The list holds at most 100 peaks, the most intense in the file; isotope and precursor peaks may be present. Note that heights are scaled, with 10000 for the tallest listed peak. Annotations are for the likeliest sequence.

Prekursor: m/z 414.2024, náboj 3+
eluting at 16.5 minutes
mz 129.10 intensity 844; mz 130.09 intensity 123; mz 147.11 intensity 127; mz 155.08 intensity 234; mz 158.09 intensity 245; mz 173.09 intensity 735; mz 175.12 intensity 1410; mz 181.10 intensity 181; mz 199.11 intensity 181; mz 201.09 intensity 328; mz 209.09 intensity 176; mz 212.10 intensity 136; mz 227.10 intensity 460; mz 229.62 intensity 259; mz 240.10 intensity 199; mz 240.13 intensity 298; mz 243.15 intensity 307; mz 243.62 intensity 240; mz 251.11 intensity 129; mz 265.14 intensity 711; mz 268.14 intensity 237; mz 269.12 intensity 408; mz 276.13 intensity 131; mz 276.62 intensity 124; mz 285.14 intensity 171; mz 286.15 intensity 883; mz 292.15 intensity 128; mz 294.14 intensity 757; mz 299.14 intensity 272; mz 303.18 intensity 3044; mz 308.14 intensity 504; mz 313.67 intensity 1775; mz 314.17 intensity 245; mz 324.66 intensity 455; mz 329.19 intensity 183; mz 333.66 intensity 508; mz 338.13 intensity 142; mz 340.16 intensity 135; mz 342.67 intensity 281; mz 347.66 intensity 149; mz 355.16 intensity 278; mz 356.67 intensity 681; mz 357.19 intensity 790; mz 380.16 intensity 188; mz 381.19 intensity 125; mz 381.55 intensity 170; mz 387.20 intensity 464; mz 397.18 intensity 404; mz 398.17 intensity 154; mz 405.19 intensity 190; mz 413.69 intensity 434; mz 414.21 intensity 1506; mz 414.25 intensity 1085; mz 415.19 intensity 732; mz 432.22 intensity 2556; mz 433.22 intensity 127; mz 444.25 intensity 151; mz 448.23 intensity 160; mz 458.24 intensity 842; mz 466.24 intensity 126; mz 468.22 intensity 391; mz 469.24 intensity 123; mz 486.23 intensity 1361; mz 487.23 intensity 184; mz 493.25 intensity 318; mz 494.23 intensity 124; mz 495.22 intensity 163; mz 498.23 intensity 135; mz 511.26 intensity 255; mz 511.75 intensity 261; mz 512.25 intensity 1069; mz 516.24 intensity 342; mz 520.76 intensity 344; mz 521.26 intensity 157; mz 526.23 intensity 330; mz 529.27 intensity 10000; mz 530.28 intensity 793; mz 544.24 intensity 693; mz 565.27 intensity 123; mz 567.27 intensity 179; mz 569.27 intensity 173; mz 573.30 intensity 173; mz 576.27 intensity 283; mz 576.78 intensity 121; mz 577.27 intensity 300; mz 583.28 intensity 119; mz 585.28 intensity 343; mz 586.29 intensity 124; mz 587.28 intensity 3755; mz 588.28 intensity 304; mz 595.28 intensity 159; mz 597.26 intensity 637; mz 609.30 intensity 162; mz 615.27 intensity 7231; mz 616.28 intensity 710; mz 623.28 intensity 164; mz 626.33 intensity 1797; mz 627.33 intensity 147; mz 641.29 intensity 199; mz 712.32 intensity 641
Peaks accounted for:
- y1, 175.12
- y2, 303.18
- y3, 432.22
- y4, 529.27
- y4++, 265.14
- y5, 626.33
- y5++, 313.67
- y8++, 520.76
- y9++, 585.28
- b2, 201.09
- b3, 357.19
- b4, 486.23
- b4++, 243.62
- b5, 615.27
- b5++, 308.14
- b6, 712.32
- b6++, 356.67
- b7++, 405.19
- y1-NH3, 158.09
- y2-NH3, 286.15
- y3-H2O, 414.21
- y4-H2O, 511.26
- y4-NH3, 512.25
- y5-NH3, 609.30
- y8-H2O++, 511.75
- y9-H2O++, 576.27
- b3-NH3, 340.16
- b4-H2O, 468.22
- b5-H2O, 597.26
- b5-H2O++, 299.14
- b6-H2O++, 347.66
- a2, 173.09
- a3, 329.19
- a4, 458.24
- a5, 587.28
- EP-CO internal, 199.11
- EP-H2O internal, 209.09
- EP internal, 227.10
- PEQ internal, 355.16
- ERE-H2O internal, 397.18
- ERE internal, 415.19
- EREE internal, 544.24
- y5++ isotope, 314.17
- y3 isotope, 433.22
- b4 isotope, 487.23
- y8++ isotope, 521.26
- y4 isotope, 530.28
- y9-H2O++ isotope, 576.78
- a5 isotope, 588.28
- b5 isotope, 616.28
- y5 isotope, 627.33
Rank 1: AEREEPPEQR
Est. probability: 0.99
Monoisotopic mass: 1239.5844 Da
Mass error: +0.8 ppm
From protein: PITH domain-containing protein 1 (PITHD1, Q9GZP4)
Residues: 16-25
Observed mass: 1239.585 Da
Order not shown by the fragments: none

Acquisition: Species: Homo sapiens. Conditions of this sample: clinical group: histologically normal; time: fetal; material: gut; extract: basic reversed-phase peptide fractionation; method: basic reversed-phase fractionation, LTQ Orbitrap Elite; fraction: 14. For these spectra the fragmentation method was HCD.